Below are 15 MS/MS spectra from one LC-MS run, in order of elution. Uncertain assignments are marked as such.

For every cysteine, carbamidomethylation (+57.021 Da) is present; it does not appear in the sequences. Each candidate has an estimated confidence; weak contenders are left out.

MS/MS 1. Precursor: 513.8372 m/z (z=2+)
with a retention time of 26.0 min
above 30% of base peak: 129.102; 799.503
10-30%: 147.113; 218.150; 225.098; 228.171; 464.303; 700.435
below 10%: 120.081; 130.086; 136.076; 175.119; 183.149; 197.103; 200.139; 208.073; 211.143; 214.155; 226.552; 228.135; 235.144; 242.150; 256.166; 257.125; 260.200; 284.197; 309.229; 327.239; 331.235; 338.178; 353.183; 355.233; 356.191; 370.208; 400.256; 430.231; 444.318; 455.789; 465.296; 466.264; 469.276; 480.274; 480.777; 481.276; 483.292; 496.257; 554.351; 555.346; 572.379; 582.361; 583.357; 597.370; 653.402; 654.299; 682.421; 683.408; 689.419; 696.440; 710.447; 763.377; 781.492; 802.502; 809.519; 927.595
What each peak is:
- y1, 147.113
- y2, 218.150
- y3, 331.235
- y4, 444.318
- y5, 572.379
- y6, 700.435
- y7, 799.503
- y7^2, 400.256
- y8, 927.595
- y8^2, 464.303
- b2, 228.171
- b3, 327.239
- b5, 583.357
- b6, 696.440
- b7, 809.519
- y1-18, 129.102
- y1-17, 130.086
- y2-18, 200.139
- y5-17, 555.346
- y6-17, 683.408
- y8-17^2, 455.789
- b2-17, 211.143
- b3-18, 309.229
- QI-28 internal, 214.155
- VQ internal, 228.135
- QI internal, 242.150
- QQ internal, 257.125
- QII internal, 355.233
- VQQ internal, 356.191
- QQI internal, 370.208
- VQQI internal, 469.276
- QQII internal, 483.292
Peptide call: VKVQQIIAK
Probability correct: 0.99
Could also be: nothing close
PTMs: none
Formula: C47H87N13O12
Calculated monoisotopic mass: 1025.6597 Da
Error: +0.1 ppm
Explained intensity: 77%
Bonds covered: 8 of 8
Protein's organism: Fervidobacterium pennivorans
Order taken from the database: none

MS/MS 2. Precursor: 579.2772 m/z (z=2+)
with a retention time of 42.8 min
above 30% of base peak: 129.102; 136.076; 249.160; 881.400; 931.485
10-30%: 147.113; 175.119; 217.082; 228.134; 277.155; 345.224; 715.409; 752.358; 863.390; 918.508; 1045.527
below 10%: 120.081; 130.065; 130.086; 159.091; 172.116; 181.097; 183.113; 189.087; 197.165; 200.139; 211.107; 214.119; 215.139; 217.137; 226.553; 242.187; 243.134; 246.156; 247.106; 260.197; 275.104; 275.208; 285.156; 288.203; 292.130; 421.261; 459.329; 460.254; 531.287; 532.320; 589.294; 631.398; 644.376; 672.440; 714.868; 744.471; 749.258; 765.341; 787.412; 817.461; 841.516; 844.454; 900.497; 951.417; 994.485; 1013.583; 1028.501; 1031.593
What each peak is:
- y1, 175.119
- y2, 246.156
- y3, 345.224
- y4, 460.254
- y5, 589.294
- y6, 752.358
- y7, 881.400
- y8, 994.485
- b2, 277.155
- y7-18, 863.390
- a2, 249.160
- IE-28 internal, 215.139
- IE internal, 243.134
- imm(Y), 136.076
Peptide call: YIEYEDVAR
Probability correct: 0.99
Could also be: nothing close
PTMs: none
Formula: C52H76N12O18
Calculated monoisotopic mass: 1156.5401 Da
Error: -0.2 ppm
Explained intensity: 45%
Bonds covered: 8 of 8
Protein's organism: Fervidobacterium pennivorans
Order taken from the database: none
Likely interfering peptide: INSEAINELR [z=2] - b2 228.134, y2 288.203, y4 531.287, y5 644.376, y6 715.409, y7 844.454, y8 931.485, y9 1045.527

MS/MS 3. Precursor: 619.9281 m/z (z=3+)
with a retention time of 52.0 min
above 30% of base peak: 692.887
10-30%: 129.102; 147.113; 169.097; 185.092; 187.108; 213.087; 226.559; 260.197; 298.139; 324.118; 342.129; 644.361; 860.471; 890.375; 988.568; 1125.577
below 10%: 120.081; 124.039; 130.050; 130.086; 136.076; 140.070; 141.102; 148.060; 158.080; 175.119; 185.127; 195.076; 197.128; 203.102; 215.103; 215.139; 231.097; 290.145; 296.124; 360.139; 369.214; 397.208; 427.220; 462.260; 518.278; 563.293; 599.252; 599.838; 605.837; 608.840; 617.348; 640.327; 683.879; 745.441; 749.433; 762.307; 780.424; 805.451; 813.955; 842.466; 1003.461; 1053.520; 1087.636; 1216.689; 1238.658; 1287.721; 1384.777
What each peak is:
- y1, 175.119
- y2, 290.145
- y5, 599.252
- y6, 762.307
- y8, 890.375
- y9, 1003.461
- b2, 215.103
- a2, 187.108
- imm(F), 120.081
- imm(Y), 136.076
Peptide call: DVGM(ox)DSSFIGAYGHDDR
Probability correct: 0.90
Could also be: nothing close
PTMs: oxidation on M4
Formula: C77H112N22O30S
Calculated monoisotopic mass: 1856.7635 Da
Error: -0.6 ppm
Explained intensity: 14%
Bonds covered: 7 of 16
Protein's organism: Fervidobacterium pennivorans
Order taken from the database: D1-V2, G3-F8, G10-A11, G13-D15
Likely interfering peptide: ETEIPAEVKDKVEEIK [z=3] - y1 147.113, b2 231.097, y2 260.197, b3 360.139, y4 518.278, y5 617.348, y6 745.441, y7 860.471, y8 988.568, y9 1087.636, y11 1287.721

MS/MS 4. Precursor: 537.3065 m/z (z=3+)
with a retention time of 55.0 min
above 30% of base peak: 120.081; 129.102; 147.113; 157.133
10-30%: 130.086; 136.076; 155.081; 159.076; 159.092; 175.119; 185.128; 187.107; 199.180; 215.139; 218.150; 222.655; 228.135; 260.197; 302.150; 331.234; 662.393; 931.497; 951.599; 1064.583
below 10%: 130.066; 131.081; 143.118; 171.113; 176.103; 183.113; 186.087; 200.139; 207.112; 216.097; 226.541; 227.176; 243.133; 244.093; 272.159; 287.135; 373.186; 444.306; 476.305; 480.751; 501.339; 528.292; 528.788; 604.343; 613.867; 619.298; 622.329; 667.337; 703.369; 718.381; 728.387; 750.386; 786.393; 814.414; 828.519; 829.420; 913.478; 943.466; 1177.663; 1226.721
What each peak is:
- y1, 147.113
- y2, 260.197
- y8, 951.599
- y8^2, 476.305
- y11, 1226.721
- y11^2, 613.867
- y12^2, 662.393
- b2, 159.076
- b3, 287.135
- y1-18, 129.102
- y1-17, 130.086
- a2, 131.081
- PGF internal, 302.150
- PGFA internal, 373.186
- imm(F), 120.081
Peptide call: TGQPGFAPPREIVLK
Probability correct: 0.90
Could also be: nothing close
PTMs: none
Formula: C74H120N20O20
Calculated monoisotopic mass: 1608.8988 Da
Error: -0.7 ppm
Explained intensity: 39%
Bonds covered: 6 of 14
Protein's organism: Fervidobacterium pennivorans
Order taken from the database: T1-G2, G5-A7, P8-V13

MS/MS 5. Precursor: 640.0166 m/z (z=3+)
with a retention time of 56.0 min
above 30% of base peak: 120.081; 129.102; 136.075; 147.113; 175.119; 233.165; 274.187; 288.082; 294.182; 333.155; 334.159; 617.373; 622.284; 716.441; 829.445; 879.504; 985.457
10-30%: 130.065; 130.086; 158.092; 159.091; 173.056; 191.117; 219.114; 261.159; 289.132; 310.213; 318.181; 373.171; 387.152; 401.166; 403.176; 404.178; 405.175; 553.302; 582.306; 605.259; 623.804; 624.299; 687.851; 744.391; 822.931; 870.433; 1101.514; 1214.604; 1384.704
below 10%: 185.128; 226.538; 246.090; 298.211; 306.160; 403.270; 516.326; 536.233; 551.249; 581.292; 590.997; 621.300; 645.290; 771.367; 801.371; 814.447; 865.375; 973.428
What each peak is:
- y1, 175.119
- y2, 274.187
- y11^2, 623.804
- y12^2, 687.851
- y13^2, 744.391
- y15^2, 829.445
- y15^3, 553.302
- y16^3, 590.997
- b2, 261.159
- b3, 318.181
- b15^2, 822.931
- y1-17, 158.092
- a2, 233.165
- imm(F), 120.081
Peptide call: FLGLLKEEGSAVREDVR
Probability correct: 0.90
Could also be: nothing close
PTMs: none
Formula: C84H140N24O27
Calculated monoisotopic mass: 1917.0320 Da
Error: -2.1 ppm
Explained intensity: 35%
Bonds covered: 8 of 16
Protein's organism: Fervidobacterium pennivorans
Order taken from the database: E7-D15

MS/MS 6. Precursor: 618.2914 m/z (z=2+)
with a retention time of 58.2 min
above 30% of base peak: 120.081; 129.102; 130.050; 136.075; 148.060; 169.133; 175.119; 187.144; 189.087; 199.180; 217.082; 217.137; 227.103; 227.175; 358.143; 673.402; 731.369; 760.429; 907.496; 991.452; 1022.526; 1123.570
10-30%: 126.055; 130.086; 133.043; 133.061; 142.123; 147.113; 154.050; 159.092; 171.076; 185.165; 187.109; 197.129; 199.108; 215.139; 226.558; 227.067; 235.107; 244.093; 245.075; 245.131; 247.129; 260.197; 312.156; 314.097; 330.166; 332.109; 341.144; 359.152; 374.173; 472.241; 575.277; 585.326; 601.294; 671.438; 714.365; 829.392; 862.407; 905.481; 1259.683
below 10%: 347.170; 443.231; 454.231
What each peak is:
- y3, 347.170
- y5, 575.277
- y7, 731.369
- y8, 862.407
- y9, 991.452
- b2, 245.131
- b3, 374.173
- a2, 217.137
Peptide call: LMEMGVIDRDG
Probability correct: 0.90
Could also be: nothing close
PTMs: none
Formula: C50H86N14O18S2
Calculated monoisotopic mass: 1234.5686 Da
Error: -0.3 ppm
Explained intensity: 13%
Bonds covered: 5 of 10
Protein's organism: Fervidobacterium pennivorans
Order taken from the database: L1-M2, G5-V6, I7-D8, R9-G11
Likely interfering peptide: ITDFSGNTLIR [z=2] - y1 175.119, b2 215.139, b3 330.166, y6 673.402, y7 760.429, y8 907.496, y9 1022.526, y10 1123.570

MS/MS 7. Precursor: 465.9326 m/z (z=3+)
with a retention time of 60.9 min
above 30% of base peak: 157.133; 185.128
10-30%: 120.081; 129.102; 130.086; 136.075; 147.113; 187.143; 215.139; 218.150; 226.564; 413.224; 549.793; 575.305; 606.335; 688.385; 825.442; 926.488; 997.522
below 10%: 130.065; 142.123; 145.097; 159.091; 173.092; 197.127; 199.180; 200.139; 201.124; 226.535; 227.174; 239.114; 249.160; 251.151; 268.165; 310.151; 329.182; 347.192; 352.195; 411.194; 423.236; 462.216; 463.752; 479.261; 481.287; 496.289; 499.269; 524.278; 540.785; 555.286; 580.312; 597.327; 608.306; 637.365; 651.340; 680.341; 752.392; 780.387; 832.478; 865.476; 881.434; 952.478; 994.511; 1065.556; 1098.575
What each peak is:
- y1, 147.113
- y2, 218.150
- y3, 347.192
- y4, 462.216
- y5, 575.305
- y6, 688.385
- y7, 825.442
- y7^2, 413.224
- y8, 926.488
- y8^2, 463.752
- y9, 997.522
- y9^2, 499.269
- y10, 1098.575
- y10^2, 549.793
- y11^2, 606.335
- b2, 185.128
- y1-18, 129.102
- y1-17, 130.086
- y2-18, 200.139
- y2-17, 201.124
- y3-18, 329.182
- y10-18^2, 540.785
- y11-18^2, 597.327
- a2, 157.133
- TA-28 internal, 145.097
- TA internal, 173.092
- LT-28 internal, 187.143
- LT-18 internal, 197.127
- LL-28 internal, 199.180
- LT internal, 215.139
- LL internal, 227.174
- TH internal, 239.114
- HL internal, 251.151
- ATH internal, 310.151
- THL internal, 352.195
- TATH internal, 411.194
- ATHL internal, 423.236
- HLLD internal, 479.261
Peptide call: ALLTATHLLDEAK
Probability correct: 0.99
Could also be: nothing close
PTMs: none
Formula: C62H106N16O20
Calculated monoisotopic mass: 1394.7769 Da
Error: -0.7 ppm
Explained intensity: 77%
Bonds covered: 11 of 12
Protein's organism: Fervidobacterium pennivorans
Order taken from the database: A1-L2

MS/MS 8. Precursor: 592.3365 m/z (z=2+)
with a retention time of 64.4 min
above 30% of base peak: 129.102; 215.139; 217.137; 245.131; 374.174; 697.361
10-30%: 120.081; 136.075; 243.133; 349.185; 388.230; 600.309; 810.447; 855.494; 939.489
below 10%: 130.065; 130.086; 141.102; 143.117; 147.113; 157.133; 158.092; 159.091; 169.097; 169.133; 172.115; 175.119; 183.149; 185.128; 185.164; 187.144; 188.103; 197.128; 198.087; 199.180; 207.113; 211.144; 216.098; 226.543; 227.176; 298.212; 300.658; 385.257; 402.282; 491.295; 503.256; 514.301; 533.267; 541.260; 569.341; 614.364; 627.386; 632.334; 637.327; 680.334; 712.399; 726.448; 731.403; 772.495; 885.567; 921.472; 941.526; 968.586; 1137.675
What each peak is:
- y1, 175.119
- y3, 385.257
- y4, 514.301
- y5, 627.386
- y6, 726.448
- y7, 855.494
- y8, 968.586
- b2, 216.098
- y1-17, 158.092
- b2-18, 198.087
- a2, 188.103
Peptide call: NTLEVIEPLR
Probability correct: 0.90
Could also be: nothing close
PTMs: none
Formula: C52H90N14O17
Calculated monoisotopic mass: 1182.6608 Da
Error: -2.0 ppm
Explained intensity: 10%
Bonds covered: 7 of 9
Protein's organism: Fervidobacterium pennivorans
Order taken from the database: N1-T2, P8-L9
Likely interfering peptide: MLEIPPDVGGR [z=2] - b2 245.131, b3 374.174, y4 388.230, y5 503.256, y6 600.309, y7 697.361, y8 810.447, y9 939.489

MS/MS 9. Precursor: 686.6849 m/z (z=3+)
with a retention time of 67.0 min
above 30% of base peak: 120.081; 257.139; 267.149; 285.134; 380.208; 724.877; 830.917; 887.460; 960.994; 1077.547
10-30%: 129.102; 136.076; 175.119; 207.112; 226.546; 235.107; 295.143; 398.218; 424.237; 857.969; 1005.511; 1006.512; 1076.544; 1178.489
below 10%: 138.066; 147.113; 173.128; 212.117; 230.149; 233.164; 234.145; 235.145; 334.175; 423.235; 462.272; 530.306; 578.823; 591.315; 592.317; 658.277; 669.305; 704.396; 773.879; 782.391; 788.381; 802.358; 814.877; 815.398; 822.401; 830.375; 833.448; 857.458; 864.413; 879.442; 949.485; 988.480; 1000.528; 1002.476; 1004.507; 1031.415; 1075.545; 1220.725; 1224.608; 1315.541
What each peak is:
- y1, 175.119
- y4, 530.306
- y9^2, 578.823
- y11^2, 724.877
- y12^2, 782.391
- y13^2, 830.917
- y14^2, 887.460
- y15^2, 960.994
- b2, 285.134
- b3, 398.218
- y12-17^2, 773.879
- y13-17^2, 822.401
- b3-18, 380.208
- a2, 257.139
- imm(F), 120.081
- imm(Y), 136.076
Peptide call: HFLPDYEREIVEQVQR
Probability correct: 0.99
Could also be: nothing close
PTMs: none
Formula: C92H140N26O28
Calculated monoisotopic mass: 2057.0330 Da
Error: -0.1 ppm
Explained intensity: 54%
Bonds covered: 8 of 15
Protein's organism: Fervidobacterium pennivorans
Order taken from the database: Y6-E7, R8-E12, Q13-Q15
Likely interfering peptide: SFVVIVTHFDDVECHTR [z=3] - b2 235.107, b3 334.175, y8 1031.415, y9 1178.489, y10 1315.541

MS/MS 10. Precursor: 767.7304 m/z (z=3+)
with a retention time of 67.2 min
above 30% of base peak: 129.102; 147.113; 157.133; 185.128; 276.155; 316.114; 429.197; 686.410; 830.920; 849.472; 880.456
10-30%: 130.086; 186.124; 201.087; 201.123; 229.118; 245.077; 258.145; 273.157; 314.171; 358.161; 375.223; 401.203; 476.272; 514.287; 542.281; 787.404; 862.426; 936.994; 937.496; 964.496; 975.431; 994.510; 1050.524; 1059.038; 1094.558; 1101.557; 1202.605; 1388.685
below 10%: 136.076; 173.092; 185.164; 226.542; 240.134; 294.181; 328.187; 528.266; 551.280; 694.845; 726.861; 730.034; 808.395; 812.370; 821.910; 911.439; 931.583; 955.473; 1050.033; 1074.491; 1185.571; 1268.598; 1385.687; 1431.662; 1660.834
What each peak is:
- y1, 147.113
- y2, 276.155
- y3, 375.223
- y4, 476.272
- y6, 686.410
- y7, 849.472
- y8, 964.496
- y9, 1101.557
- y9^2, 551.280
- y10, 1202.605
- y11, 1388.685
- y11^2, 694.845
- y13^2, 787.404
- y14, 1660.834
- y14^2, 830.920
- y15^2, 880.456
- y16^2, 936.994
- y17^2, 994.510
- y18^2, 1059.038
- y19^2, 1094.558
- y19^3, 730.034
- b2, 185.128
- b3, 314.171
- b4, 429.197
- b5, 542.281
- b13^2, 726.861
- b14^2, 808.395
- y1-18, 129.102
- y1-17, 130.086
- y2-18, 258.145
- y10-17, 1185.571
- y14-18^2, 821.910
- y18-18^2, 1050.033
- y18-17^2, 1050.524
- b17-17^2, 955.473
- a2, 157.133
- a4, 401.203
- a5, 514.287
- AE-28 internal, 173.092
- GK internal, 186.124
- AE internal, 201.087
- TV internal, 201.123
- DL internal, 229.118
- ED internal, 245.077
- SGK internal, 273.157
- AED internal, 316.114
- DLV internal, 328.187
- EDL internal, 358.161
- imm(Y), 136.076
- y16^2 iso1, 937.496
Peptide call: LAEDLVSGKWTHDYPITVEK
Probability correct: 0.50
Could also be: IAEDLVSGKWTHDYPITVEK [0.50]

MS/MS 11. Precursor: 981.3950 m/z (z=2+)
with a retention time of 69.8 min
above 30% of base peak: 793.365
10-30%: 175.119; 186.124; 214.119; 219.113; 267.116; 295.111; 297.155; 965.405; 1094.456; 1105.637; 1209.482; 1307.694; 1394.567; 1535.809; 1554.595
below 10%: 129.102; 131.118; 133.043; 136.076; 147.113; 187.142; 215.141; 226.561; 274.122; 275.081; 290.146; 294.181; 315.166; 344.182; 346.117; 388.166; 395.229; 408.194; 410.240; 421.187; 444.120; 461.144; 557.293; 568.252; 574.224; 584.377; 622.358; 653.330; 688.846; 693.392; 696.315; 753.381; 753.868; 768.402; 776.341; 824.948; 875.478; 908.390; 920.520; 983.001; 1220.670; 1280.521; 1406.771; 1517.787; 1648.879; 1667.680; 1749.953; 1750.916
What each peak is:
- y1, 175.119
- y2, 290.146
- y3, 421.187
- y4, 568.252
- y6, 696.315
- y7, 793.365
- y8, 908.390
- y9, 965.405
- y10, 1094.456
- y11, 1209.482
- y12, 1280.521
- y13, 1394.567
- y14, 1554.595
- y15, 1667.680
- b2, 295.111
- b3, 408.194
- y7-17, 776.341
- a2, 267.116
- AF internal, 219.113
- IC internal, 274.122
- CN internal, 275.081
- CNA internal, 346.117
- ICN internal, 388.166
- CNAD internal, 461.144
- imm(C(cam)), 133.043
- imm(Y), 136.076
Peptide call: YMICNADEGDPGAFMDR
Probability correct: 0.99
Could also be: nothing close
PTMs: only the fixed ones
Formula: C81H120N22O29S3
Calculated monoisotopic mass: 1960.7754 Da
Error: +0.0 ppm
Explained intensity: 57%
Bonds covered: 14 of 16
Protein's organism: Fervidobacterium pennivorans
Order taken from the database: Y1-M2, G12-A13

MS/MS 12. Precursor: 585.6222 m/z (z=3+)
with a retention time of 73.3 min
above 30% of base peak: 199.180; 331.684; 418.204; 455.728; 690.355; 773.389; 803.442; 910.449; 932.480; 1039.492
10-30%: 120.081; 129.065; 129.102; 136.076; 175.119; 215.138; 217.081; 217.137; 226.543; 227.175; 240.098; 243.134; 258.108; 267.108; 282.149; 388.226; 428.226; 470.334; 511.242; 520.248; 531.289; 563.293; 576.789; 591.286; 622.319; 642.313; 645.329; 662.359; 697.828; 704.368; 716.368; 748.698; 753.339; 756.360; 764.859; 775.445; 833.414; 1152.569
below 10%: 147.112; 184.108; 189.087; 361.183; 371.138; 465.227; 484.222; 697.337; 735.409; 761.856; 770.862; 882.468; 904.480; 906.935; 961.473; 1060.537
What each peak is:
- y1, 147.112
- y5, 622.319
- y6, 735.409
- y7, 882.468
- y13^2, 764.859
- b2, 227.175
- y1-18, 129.102
- a2, 199.180
- imm(F), 120.081
Peptide call: LLTDADEDFLSKMEK
Probability correct: 0.90
Could also be: nothing close
PTMs: none
Formula: C76H123N17O28S
Calculated monoisotopic mass: 1753.8444 Da
Error: +0.2 ppm
Explained intensity: 11%
Bonds covered: 5 of 14
Protein's organism: Fervidobacterium pennivorans
Order taken from the database: T3-D8, S11-E14

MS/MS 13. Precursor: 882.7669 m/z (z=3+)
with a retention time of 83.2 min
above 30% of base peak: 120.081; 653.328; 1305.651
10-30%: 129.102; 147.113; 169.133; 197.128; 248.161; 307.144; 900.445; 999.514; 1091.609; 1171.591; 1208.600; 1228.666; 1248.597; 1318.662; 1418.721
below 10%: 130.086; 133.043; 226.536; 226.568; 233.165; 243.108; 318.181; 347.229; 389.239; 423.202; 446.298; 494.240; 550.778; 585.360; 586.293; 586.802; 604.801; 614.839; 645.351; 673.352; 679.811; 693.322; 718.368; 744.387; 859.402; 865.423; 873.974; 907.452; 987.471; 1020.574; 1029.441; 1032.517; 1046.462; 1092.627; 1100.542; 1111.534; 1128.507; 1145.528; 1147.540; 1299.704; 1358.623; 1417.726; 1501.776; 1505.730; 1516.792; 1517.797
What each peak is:
- y1, 147.113
- y2, 307.144
- y6, 693.322
- y8, 907.452
- y10, 1111.534
- y11, 1208.600
- y11^2, 604.801
- y12, 1305.651
- y12^2, 653.328
- y14, 1501.776
- b3, 243.108
- b11, 1046.462
- b12, 1145.528
- y1-18, 129.102
- y1-17, 130.086
- b11-17, 1029.441
- b12-17, 1128.507
- VP-28 internal, 169.133
- VP internal, 197.128
- imm(F), 120.081
- imm(C(cam)), 133.043
Peptide call: GANLAEM(ox)TNAGVPVPPGFTISAEVCK
Probability correct: 0.90
Could also be: nothing close
PTMs: oxidation on M7
Formula: C114H184N30O38S2
Calculated monoisotopic mass: 2645.2829 Da
Error: -1.5 ppm
Explained intensity: 53%
Bonds covered: 10 of 25
Protein's organism: Fervidobacterium pennivorans
Order taken from the database: G1-N3, L4-G11, P13-V14, G17-F18, T19-I20, S21-V24

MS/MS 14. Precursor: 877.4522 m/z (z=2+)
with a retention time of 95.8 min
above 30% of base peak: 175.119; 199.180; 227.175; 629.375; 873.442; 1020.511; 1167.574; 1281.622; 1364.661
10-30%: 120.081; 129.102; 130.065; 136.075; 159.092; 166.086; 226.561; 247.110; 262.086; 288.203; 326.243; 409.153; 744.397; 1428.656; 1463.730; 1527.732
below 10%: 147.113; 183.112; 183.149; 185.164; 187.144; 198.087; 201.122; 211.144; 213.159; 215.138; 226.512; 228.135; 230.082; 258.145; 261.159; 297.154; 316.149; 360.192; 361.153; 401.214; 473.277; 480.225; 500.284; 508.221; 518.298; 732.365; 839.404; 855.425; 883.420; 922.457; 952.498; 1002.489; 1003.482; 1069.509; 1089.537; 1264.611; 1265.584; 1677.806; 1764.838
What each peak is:
- y1, 175.119
- y2, 288.203
- y5, 629.375
- y6, 744.397
- y7, 873.442
- y8, 1020.511
- y9, 1167.574
- y10, 1281.622
- y11, 1428.656
- y12, 1527.732
- b2, 227.175
- b3, 326.243
- b4, 473.277
- y7-18, 855.425
- y8-17, 1003.482
- y11-64, 1364.661
- y12-64, 1463.730
- a2, 199.180
- LV-28 internal, 185.164
- LV internal, 213.159
- NL internal, 228.135
- VM(ox) internal, 247.110
- M(ox)N internal, 262.086
- LVM(ox) internal, 360.192
- VM(ox)N internal, 361.153
- M(ox)NF internal, 409.153
- VM(ox)NF internal, 508.221
- imm(F), 120.081
Peptide call: ILVM(ox)NFFEDNNLLR
Probability correct: 0.99
Could also be: nothing close
PTMs: oxidation on M4
Formula: C79H124N20O23S
Calculated monoisotopic mass: 1752.8869 Da
Error: +1.7 ppm
Explained intensity: 71%
Bonds covered: 10 of 13
Protein's organism: Fervidobacterium pennivorans
Order taken from the database: N10-L12

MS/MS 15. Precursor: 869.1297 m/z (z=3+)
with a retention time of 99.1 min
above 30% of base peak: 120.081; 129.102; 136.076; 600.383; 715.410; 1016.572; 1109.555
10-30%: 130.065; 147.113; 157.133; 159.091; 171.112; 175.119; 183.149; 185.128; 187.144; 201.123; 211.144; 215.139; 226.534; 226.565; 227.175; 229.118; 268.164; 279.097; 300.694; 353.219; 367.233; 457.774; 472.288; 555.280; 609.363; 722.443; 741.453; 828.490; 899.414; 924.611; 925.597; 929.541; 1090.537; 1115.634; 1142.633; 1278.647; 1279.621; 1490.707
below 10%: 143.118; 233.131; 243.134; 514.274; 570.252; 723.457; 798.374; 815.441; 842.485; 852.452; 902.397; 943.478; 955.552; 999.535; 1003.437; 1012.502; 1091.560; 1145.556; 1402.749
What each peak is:
- y1, 147.113
- y5, 600.383
- y5^2, 300.694
- y6, 715.410
- y7, 828.490
- y8, 929.541
- y9, 1016.572
- y10, 1115.634
- y13, 1402.749
- b2, 279.097
- b9, 1090.537
- y1-18, 129.102
- y9-17, 999.535
- imm(Y), 136.076
Peptide call: YDNDEIVKLLDTAVSTLDPTVRK
Probability correct: 0.90
Could also be: nothing close
PTMs: none
Formula: C114H189N29O40
Calculated monoisotopic mass: 2604.3647 Da
Error: +1.0 ppm
Explained intensity: 35%
Bonds covered: 10 of 22
Protein's organism: Fervidobacterium pennivorans
Order taken from the database: Y1-D2, N3-L9, D11-A13, P19-R22

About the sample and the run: Sample source (organism): Fervidobacterium pennivorans DSM 9078. The peptides come from proteins digested with trypsin. Acquisition instrument: Orbitrap Exploris 480.